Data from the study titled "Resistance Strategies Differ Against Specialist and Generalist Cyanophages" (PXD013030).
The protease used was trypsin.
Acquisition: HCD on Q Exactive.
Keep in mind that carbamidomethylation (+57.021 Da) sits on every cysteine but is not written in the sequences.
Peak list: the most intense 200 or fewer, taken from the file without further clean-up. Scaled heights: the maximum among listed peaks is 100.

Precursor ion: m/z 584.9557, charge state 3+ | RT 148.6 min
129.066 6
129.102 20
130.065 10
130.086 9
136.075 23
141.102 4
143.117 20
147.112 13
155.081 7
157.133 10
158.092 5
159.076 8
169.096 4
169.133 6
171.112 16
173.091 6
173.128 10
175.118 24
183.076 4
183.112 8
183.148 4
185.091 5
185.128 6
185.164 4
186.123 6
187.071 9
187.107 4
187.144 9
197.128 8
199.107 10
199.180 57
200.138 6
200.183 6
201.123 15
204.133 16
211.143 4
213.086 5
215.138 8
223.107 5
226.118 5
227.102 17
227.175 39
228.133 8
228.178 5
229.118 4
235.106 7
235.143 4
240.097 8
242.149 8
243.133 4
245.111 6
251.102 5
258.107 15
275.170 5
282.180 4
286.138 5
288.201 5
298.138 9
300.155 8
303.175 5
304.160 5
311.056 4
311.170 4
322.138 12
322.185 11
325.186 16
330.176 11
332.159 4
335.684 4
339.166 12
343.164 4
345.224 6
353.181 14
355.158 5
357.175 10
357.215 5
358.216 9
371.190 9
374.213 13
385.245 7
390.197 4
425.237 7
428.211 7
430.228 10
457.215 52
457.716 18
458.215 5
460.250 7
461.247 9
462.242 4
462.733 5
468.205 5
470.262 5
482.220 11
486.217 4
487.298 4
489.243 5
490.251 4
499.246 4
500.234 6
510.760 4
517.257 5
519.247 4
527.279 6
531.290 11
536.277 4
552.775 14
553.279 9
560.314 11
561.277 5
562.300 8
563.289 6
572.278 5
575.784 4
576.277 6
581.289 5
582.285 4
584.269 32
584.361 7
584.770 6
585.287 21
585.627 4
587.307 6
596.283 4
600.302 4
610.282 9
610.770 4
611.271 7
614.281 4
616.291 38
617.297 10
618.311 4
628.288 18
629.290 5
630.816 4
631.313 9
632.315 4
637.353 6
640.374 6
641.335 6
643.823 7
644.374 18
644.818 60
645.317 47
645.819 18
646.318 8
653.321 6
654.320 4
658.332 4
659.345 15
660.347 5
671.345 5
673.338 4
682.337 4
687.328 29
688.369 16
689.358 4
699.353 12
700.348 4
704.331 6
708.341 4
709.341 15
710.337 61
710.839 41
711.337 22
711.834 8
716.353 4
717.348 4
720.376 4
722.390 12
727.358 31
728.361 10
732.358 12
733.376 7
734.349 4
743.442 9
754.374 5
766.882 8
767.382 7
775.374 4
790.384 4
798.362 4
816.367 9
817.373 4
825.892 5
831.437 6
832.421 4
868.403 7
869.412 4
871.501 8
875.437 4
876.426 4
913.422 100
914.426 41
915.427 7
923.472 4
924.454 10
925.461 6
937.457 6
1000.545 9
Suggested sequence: EAGIEQVIPEAPEQDK
Posterior probability: 0.90
Could also be: none found
Modifications: none | Chemical formula: C75H121N19O29 | Calculated mass: 1751.8578 Da | Error: -7.1 ppm | Share of listed intensity explained: 34% | Bonds covered: 11 of 15 | Observed mass: 1751.845 Da
What each peak is:
mz,ion
147.11,y1 +K
390.20,y3 +QD
616.29,y5 +PE
687.33,y6 +A
816.37,y7 +E
913.42,y8 +P
457.22,y8++
563.29,y10++ +VI
258.11,b3 +EAG
371.19,b4 +I
500.23,b5 +E
628.29,b6 +Q
727.36,b7 +V
129.10,y1-H2O
130.09,y1-NH3
245.11,y2-NH3
798.36,y7-H2O
618.31,y11-H2O++
183.08,b2-H2O
240.10,b3-H2O
353.18,b4-H2O
482.22,b5-H2O
610.28,b6-H2O
709.34,b7-H2O
710.34,b7-NH3
173.09,a2
242.15,int(AGI)
298.14,int(PEA)
300.16,int(GIE)
339.17,int(EQV-H2O)
355.16,int(PEQ)
357.18,int(EQV)
428.21,int(GIEQ)
470.26,int(IEQV)
457.72,y8++ M+1
458.22,y8++ M+2
617.30,y5 M+1
629.29,b6 M+1
711.34,b7-NH3 M+1
728.36,b7 M+1
817.37,y7 M+1
914.43,y8 M+1
915.43,y8 M+2